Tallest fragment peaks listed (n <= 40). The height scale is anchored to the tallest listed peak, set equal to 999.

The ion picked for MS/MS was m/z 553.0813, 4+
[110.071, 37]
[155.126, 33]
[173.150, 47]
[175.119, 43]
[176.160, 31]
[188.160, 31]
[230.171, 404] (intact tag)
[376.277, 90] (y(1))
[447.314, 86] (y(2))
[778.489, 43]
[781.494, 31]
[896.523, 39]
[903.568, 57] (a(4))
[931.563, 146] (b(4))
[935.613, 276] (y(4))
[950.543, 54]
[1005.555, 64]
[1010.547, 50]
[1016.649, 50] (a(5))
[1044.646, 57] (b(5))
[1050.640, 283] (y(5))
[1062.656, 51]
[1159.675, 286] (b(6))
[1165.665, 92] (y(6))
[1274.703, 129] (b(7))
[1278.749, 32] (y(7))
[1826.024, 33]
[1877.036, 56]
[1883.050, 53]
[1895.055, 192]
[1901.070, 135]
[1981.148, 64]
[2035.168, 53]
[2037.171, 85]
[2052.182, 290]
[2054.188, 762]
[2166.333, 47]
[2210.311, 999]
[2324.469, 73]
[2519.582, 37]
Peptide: [+229.1629]-SQK[+229.1629]EIN[+0.9840]DMK[+229.1629]AK[+229.1629] (prob. 0.99)
Modifications: a TMT 6/10/11-plex tag on the N-terminus, a TMT 6/10/11-plex tag on K3, deamidation on N6, a TMT 6/10/11-plex tag on K9 and a TMT 6/10/11-plex tag on K11 | Elemental formula: C85[13C]16H173N19[15N]4O28S | Bonds covered: 6 of 10 | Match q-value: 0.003 | Protein match: Cytoskeleton-associated protein 4 (CKAP4, Q07065) | Location: 262-272 | Species: Homo sapiens | Order taken from the database: S1-E4, M8-K9

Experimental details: The sample was prepared from Homo sapiens. Sample details: strain: iPSC line with NKX2-1 GFP and SFTPC tdTomato reporters; material: iPSC-derived alveolar epithelial type 2 cells; genotype: doxycycline-inducible KRAS G12D in AAVS1; extract: whole proteome; tmt mix: doxycycline vs vehicle. Proteins were subjected to digestion with trypsin. The instrument was Q Exactive HF-X. Processing: isotope clusters collapsed and converted to charge 1; other peaks left as measured.